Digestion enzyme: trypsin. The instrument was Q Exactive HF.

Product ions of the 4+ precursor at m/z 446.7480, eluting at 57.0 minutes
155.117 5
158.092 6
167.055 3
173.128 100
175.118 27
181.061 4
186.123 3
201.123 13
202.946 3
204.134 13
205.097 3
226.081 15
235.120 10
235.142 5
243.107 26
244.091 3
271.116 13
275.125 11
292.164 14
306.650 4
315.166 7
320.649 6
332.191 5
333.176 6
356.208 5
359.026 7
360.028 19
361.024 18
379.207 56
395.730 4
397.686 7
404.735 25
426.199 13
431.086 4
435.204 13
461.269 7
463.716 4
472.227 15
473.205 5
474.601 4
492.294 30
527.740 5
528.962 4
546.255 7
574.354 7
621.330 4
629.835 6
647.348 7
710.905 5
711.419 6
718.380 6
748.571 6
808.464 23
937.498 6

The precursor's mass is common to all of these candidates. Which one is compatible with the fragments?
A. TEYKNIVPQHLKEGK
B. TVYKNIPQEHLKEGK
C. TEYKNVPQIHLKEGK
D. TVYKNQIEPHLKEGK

It is D, TVYKNQIEPHLKEGK. b and y ions matched in the spectrum: 6 for A, 8 for B, 6 for C and 11 for D.

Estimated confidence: confident
What each peak is: 173.128 a2+, 404.735 y7++, 808.464 y7+, 204.134 y2+, 201.123 b2+, 574.354 y5+, 315.166 y3-H2O+, 461.269 y4+, 711.419 y6+, 333.176 y3+, 937.498 y8+, 356.208 y6++, 710.905 y12++, 395.730 y7-H2O++, 186.123 y2-H2O+